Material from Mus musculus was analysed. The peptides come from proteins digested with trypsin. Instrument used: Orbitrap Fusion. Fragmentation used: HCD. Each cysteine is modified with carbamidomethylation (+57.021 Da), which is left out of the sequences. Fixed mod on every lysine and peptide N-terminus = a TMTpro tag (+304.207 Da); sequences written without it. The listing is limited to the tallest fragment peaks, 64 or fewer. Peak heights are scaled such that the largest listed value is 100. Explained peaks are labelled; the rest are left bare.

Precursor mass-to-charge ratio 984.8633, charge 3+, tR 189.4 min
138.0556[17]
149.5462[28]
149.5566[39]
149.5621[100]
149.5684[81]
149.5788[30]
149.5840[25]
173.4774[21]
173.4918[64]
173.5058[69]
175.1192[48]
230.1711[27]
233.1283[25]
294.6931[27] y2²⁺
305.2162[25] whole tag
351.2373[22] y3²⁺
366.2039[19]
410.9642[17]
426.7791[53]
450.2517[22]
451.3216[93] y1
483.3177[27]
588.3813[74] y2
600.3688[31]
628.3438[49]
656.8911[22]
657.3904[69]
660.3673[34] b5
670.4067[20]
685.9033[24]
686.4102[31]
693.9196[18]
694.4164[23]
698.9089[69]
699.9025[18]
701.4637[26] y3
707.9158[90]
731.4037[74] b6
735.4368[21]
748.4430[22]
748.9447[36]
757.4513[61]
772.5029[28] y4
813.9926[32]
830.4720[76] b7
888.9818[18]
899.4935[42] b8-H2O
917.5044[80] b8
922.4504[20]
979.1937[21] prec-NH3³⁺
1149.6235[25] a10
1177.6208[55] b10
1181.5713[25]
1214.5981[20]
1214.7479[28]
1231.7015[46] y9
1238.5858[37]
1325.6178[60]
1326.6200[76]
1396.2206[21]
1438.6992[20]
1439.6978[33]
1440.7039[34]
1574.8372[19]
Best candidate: GGPGSAVSPYPSFNVSSDVAALHK, 90%
PTMs: only the fixed ones
Formula: C120[13C]14H208N30[15N]4O40
Monoisotopic mass: 2951.5638 Da
Precursor error: +1.4 ppm
Explained intensity: 30%
Backbone bonds with an ion: 10 of 23
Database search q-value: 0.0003
Observed mass: 2951.568 Da